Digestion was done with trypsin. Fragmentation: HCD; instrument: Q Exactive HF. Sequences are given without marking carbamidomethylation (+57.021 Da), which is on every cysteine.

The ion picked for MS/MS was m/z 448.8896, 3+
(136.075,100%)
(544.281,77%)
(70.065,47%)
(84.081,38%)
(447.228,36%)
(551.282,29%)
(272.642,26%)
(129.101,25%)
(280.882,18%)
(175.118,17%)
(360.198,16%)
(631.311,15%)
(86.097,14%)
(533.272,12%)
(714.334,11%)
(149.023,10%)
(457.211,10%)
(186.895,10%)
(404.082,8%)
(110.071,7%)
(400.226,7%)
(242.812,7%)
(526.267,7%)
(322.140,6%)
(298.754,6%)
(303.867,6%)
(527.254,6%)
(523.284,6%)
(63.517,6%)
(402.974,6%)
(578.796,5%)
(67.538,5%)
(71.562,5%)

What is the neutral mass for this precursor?
The m/z less the proton mass (1.00728), all multiplied by 3, is 1343.647 Da.

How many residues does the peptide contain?
It has 12 residues.

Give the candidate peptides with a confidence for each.
KTASYYSPSGQR [near certain]

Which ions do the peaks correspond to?
immonium P 70.065, immonium K-NH3 84.081, immonium Y 136.075, y1+ 175.118, y5++ 272.642, int ASY 322.140, y3+ 360.198, y4+ 447.228, a5+ 523.284, y5-H2O+ 526.267, y5-NH3+ 527.254, b5-H2O+ 533.272, y5+ 544.281, b5+ 551.282, y6+ 631.311, b6+ 714.334

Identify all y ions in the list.
y1, y3, y4, y5 and y6.

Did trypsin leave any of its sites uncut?
Yes; the enzyme missed 1, after K1.

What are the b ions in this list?
b5 and b6.